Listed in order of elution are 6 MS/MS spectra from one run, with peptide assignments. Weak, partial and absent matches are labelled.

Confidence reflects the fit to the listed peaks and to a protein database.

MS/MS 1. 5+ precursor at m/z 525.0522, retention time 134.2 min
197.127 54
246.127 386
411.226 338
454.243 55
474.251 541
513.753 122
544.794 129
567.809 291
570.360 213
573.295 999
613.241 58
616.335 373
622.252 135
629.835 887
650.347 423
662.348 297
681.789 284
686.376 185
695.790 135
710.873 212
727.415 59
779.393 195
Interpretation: SSDKMYYSHSGFPGGIKEINFEK [90%]
Annotated peaks: 650.347 -> y5+; 779.393 -> y6+; 454.243 -> y7++; 567.809 -> y10++; 616.335 -> y11++; 411.226 -> y11+++; 622.252 -> b11++; 695.790 -> b12++; 613.241 -> b11-H2O++

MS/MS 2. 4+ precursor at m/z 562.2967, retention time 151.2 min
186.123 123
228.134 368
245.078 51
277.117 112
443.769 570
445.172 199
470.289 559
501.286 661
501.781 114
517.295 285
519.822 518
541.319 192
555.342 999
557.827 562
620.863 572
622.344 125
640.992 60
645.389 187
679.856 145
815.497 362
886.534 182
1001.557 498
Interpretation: INVKGDFNDEIDAGLKAGIEK [45%] or INVKGDFNDEIDAGIKAGIEK [45%]
The sequence fits with Ile and with Leu.
Annotated peaks under the best match: 517.295 -> y5+; 645.389 -> y6+; 815.497 -> y8+; 886.534 -> y9+; 443.769 -> y9++; 1001.557 -> y10+; 501.286 -> y10++; 557.827 -> y11++; 622.344 -> y12++; 679.856 -> y13++; 228.134 -> b2+; 186.123 -> internal-KG; 245.078 -> internal-DE

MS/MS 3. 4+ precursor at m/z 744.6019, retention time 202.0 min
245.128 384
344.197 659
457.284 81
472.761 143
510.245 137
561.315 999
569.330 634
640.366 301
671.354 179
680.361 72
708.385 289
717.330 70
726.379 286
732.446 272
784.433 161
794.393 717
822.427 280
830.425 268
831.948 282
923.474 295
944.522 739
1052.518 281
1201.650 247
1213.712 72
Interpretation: VHC(+57.02)IVANPPFGGMEEDGIETNFPAAFR [90%]
Annotated peaks: 561.315 -> y5+; 708.385 -> y6+; 822.427 -> y7+; 923.474 -> y8+; 1052.518 -> y9+; 510.245 -> b4+; 680.361 -> b6+; 794.393 -> b7+
Probable co-eluting peptide: KDAVAWLC(+57.02)QGLAPGAHVSAVPDYPALLR/4 at m/z 744.64, with 671.354 -> b6+; 732.446 -> y6+; 784.433 -> b7+; 944.522 -> y8+

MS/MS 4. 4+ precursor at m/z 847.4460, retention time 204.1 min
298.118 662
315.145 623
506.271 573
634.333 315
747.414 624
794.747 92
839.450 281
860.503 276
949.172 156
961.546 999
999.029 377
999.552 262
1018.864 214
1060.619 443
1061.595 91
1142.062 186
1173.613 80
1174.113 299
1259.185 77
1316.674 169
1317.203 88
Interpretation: WQQLDLSGLSYVHGDALSIDKVTLLQPYAR [70%] or WQQVNVDGLSYVHGDALSIDKVTLLQPYAR at M+1 [15%]
Another sequence also explains some of the peaks.
Annotated peaks under the best match: 506.271 -> y4+; 634.333 -> y5+; 747.414 -> y6+; 860.503 -> y7+; 961.546 -> y8+; 1060.619 -> y9+; 999.029 -> y18++; 1173.613 -> y21++; 839.450 -> y23+++; 315.145 -> b2+; 298.118 -> b2-NH3+

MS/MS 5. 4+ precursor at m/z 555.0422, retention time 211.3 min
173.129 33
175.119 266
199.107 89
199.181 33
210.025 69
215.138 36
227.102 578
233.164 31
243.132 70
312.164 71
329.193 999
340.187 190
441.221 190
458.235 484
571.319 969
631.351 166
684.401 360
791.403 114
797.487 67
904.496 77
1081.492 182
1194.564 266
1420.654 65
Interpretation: FLKEDFGDELPEIILEPGR [90%]
Annotated peaks: 175.119 -> y1+; 329.193 -> y3+; 458.235 -> y4+; 571.319 -> y5+; 684.401 -> y6+; 797.487 -> y7+; 1081.492 -> b9+; 1194.564 -> b10+; 1420.654 -> b12+; 312.164 -> y3-NH3+; 233.164 -> a2+; 199.107 -> internal-PE-CO; 215.138 -> internal-EL-CO; 227.102 -> internal-PE; 243.132 -> internal-EL; 340.187 -> internal-ELP

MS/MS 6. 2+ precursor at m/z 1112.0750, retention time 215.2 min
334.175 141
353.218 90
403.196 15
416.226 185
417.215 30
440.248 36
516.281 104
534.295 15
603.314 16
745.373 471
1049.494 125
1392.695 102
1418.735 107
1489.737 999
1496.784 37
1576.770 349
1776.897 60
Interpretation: VAYISLSPPFVGNYALDGSPR [90%]
Annotated peaks: 416.226 -> y4+; 1049.494 -> y10+; 1392.695 -> y13+; 1489.737 -> y14+; 745.373 -> y14++; 1576.770 -> y15+; 1776.897 -> y17+; 334.175 -> b3+; 534.295 -> b5+; 516.281 -> b5-H2O+

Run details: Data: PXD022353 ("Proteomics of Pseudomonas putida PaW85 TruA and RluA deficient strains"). The sample analysed here came from Pseudomonas putida KT2440. Sample conditions: strain: PaW85 (KT2440 isogenic); material: whole cells; genotype: wild type; medium: M9 glucose + casamino acids; time: mid-log phase. The digest was prepared with trypsin. MS instrument: LTQ Orbitrap XL.